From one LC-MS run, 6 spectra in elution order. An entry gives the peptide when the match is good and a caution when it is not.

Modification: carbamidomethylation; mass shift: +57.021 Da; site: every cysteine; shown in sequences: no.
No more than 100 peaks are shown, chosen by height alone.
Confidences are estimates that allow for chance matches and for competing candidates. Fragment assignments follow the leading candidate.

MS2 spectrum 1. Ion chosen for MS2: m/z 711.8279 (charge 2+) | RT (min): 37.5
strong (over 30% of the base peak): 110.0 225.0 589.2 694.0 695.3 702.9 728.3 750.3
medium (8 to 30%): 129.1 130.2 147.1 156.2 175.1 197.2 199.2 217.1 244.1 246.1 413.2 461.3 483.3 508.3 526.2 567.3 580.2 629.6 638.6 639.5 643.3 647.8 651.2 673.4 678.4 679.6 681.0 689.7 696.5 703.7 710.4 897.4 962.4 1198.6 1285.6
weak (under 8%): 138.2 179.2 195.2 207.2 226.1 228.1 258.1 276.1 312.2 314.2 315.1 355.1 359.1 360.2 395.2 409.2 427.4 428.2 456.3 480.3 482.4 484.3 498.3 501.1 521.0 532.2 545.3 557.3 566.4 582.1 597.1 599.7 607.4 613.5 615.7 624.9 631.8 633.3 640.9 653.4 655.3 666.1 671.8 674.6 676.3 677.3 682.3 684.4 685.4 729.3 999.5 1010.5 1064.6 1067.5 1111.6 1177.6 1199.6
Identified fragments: y1-H2O at 129.1; y1 at 147.1; a2 at 197.2; b2-H2O at 207.2; b2 at 225.0; y2-H2O at 228.1; y2 at 246.1; b3 at 312.2; y3 at 360.2; b4-H2O at 395.2; b4 at 413.2; y4 at 461.3; a5 at 498.3; b5-H2O at 508.3; b5 at 526.2; y5-H2O at 580.2; b11^2+ at 589.2; y11^2+ at 599.7; y12^2+ at 643.3; y6-H2O at 677.3; y6 at 695.3; y6 isotope at 696.5; precursor-H2O^2+ at 702.9; b7 at 728.3; b7 isotope at 729.3; y8 at 897.4; b9 at 962.4; y9 at 1010.5; y10 at 1111.6; y11 at 1198.6; y11 isotope at 1199.6; y12 at 1285.6
ID: HSSTISDPDTNVK + a sodium ion in place of a proton (+21.982 Da) (site open)
Estimated confidence: fairly high

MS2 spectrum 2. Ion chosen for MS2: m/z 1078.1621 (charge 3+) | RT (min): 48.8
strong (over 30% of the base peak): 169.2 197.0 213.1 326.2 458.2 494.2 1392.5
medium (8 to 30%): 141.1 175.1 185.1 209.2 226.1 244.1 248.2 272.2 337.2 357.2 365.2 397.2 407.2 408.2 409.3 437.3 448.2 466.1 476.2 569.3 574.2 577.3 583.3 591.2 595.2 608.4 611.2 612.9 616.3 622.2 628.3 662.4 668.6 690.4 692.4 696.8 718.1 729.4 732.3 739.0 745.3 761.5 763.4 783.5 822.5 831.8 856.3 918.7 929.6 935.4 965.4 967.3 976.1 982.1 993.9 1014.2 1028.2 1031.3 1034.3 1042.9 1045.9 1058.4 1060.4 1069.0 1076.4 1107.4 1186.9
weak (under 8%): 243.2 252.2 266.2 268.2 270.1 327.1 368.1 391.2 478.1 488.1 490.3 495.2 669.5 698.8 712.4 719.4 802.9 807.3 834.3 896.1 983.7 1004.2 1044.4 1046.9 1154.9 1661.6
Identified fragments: y1 at 175.1; a2 at 185.1; b2 at 213.1; y2-H2O at 244.1; b3 at 326.2; b4-H2O at 437.3; y4 at 466.1; b5 at 569.3; y5 at 595.2; y17^3+ at 668.6; y12^2+ at 690.4; y6 at 692.4; b6 at 732.3; y14^2+ at 822.5; y22^3+ at 834.3; b17^2+ at 976.1; y18^2+ at 1045.9
ID: LVIENYPQGESEMVTM[Dioxidation]PNHPNKPEM[Oxidation]GSR
Estimated confidence: very low

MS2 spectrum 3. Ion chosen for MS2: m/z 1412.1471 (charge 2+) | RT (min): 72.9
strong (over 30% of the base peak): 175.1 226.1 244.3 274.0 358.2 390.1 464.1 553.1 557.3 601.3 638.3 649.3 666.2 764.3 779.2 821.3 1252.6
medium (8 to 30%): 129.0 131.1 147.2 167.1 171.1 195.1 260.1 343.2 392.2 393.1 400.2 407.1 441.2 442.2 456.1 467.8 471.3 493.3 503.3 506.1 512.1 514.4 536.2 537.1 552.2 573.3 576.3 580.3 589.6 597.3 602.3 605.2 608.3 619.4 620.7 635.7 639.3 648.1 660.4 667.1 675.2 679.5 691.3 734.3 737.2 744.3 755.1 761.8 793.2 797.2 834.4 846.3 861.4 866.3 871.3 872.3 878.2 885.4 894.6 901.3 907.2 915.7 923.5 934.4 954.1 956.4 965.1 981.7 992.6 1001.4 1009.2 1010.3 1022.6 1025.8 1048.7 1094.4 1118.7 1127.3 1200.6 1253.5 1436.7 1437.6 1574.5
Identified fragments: y1-H2O at 129.0; y1 at 147.2; y2-H2O at 226.1; y2 at 244.3; b2 at 274.0; y3 at 407.1; y4 at 464.1; b4 at 503.3; y5 at 601.3; y5 isotope at 602.3; a5 at 638.3; b5-H2O at 648.1; b5-NH3 at 649.3; b5 at 666.2; b5 isotope at 667.1; y6 at 764.3; b6 at 779.2; y7 at 821.3; b7-NH3 at 861.4; b7 at 878.2; y8 at 934.4; b8 at 992.6; y9 at 1094.4; y11 at 1252.6; y11 isotope at 1253.5; y13 at 1436.7; y13 isotope at 1437.6
ID: ICNDYIVNEQ[Deamidated]HAISACLGYHGYPK
Estimated confidence: low
Close rivals: ICNDYIVN[Deamidated]EQHAISACLGYHGYPK, very low; ICNDYIVNEQHAISACLGYHGYPK isolated at M+1, very low
Deamidation and a 13C precursor both add about 1 Da.

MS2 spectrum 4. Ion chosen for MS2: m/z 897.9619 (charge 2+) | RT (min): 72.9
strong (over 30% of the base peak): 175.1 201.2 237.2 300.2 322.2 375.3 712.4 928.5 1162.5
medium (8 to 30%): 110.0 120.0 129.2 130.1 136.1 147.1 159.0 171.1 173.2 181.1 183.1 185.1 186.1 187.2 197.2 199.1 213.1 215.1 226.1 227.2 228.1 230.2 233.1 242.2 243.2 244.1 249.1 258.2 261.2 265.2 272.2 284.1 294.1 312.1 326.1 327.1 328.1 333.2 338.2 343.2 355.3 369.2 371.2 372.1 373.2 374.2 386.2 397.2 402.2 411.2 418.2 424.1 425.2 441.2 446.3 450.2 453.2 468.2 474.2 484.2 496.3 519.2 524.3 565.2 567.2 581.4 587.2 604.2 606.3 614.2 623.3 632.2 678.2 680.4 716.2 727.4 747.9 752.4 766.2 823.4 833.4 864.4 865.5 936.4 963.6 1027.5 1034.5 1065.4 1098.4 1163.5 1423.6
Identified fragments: immonium H at 110.0; a2 at 173.2; y1 at 175.1; b2-H2O at 183.1; b2 at 201.2; a3 at 272.2; b3 at 300.2; a4 at 343.2; b4 at 371.2; y3-H2O at 375.3; y4 or b5-H2O at 450.2; b5 at 468.2; y5 or b6-H2O at 565.2; y13^2+ at 712.4; y14^2+ at 747.9; y8 at 928.5; y9 at 1027.5
ID: AEVAPDLAVHLLDGM[Oxidation]AR isolated at M+1
Estimated confidence: high
PTMs: oxidation on M15

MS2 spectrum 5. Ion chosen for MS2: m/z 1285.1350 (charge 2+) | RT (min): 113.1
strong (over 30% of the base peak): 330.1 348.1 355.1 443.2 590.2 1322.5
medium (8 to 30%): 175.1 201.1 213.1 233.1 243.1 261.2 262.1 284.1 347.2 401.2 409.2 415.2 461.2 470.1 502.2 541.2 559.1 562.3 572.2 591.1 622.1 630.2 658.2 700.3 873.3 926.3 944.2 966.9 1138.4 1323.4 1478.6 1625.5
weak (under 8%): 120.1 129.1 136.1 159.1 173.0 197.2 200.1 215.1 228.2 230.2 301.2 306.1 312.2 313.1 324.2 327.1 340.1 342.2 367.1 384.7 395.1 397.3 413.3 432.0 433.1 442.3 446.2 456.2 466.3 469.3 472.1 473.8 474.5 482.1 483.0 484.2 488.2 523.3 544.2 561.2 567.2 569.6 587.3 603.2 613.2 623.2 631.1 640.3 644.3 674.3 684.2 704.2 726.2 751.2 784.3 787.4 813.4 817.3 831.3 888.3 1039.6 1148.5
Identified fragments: immonium F at 120.1; immonium Y at 136.1; y1 at 175.1; a2 at 233.1; b2-H2O at 243.1; b2 at 261.2; y2 at 262.1; b3-H2O at 330.1; b3 at 348.1; y3 at 409.2; a4 at 433.1; b4-H2O at 443.2; b4 at 461.2; a5 at 562.3; y4 or b5-H2O at 572.2; b5 at 590.2; b5 isotope at 591.1; y5 at 700.3; b7-H2O at 784.3; b8 at 873.3; b9-H2O at 926.3; b9 at 944.2; y9 at 1138.4; b11 at 1148.5; y11 at 1322.5; y11 isotope at 1323.4; y13 at 1478.6
ID: [Acetyl]-AFSLEPDAAFGVPSPDLIQYFSR
Estimated confidence: fairly high
PTMs: acetylation on the N-terminus
Precursor mass error: +0.7 ppm

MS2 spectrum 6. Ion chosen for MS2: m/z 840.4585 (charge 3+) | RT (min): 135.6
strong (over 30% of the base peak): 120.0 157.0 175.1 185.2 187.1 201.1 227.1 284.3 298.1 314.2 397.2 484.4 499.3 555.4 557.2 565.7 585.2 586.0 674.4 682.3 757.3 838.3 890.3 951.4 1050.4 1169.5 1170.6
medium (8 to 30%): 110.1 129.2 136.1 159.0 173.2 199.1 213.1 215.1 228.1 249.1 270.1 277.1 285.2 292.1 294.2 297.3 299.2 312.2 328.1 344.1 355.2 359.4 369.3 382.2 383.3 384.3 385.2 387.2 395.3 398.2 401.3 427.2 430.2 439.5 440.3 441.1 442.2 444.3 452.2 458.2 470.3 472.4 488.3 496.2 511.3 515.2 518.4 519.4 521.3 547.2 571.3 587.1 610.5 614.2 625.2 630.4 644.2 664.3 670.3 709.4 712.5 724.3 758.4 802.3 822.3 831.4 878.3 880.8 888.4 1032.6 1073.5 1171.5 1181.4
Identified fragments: immonium F at 120.0; y1-H2O at 157.0; y1 at 175.1; a2 at 185.2; y3^2+ at 201.1; b2 at 213.1; b3 at 284.3; b4 at 355.2; y3 at 401.3; y4-H2O at 496.2; b6 at 557.2; y5 at 585.2; y7 or b8 at 757.3; b16^2+ at 831.4; y16^2+ or b17^2+ at 880.8; b9 at 888.4; y11 at 1169.5
ID: VIAAMAAEMFSLIPSEVGDALLIR isolated at M+2
Estimated confidence: medium

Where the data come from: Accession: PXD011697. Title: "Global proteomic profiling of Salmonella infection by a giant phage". The sample is from Salmonella phage SPN3US. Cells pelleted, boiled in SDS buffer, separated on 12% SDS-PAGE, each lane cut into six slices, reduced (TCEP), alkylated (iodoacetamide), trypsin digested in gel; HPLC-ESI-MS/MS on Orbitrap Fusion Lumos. Recorded for this sample: material: cells; medium: M9CA medium with glucose. The protein sample was treated with trypsin for digestion. Source instrument: Orbitrap Fusion Lumos. The fragment scans are low resolution (about ±0.5 m/z).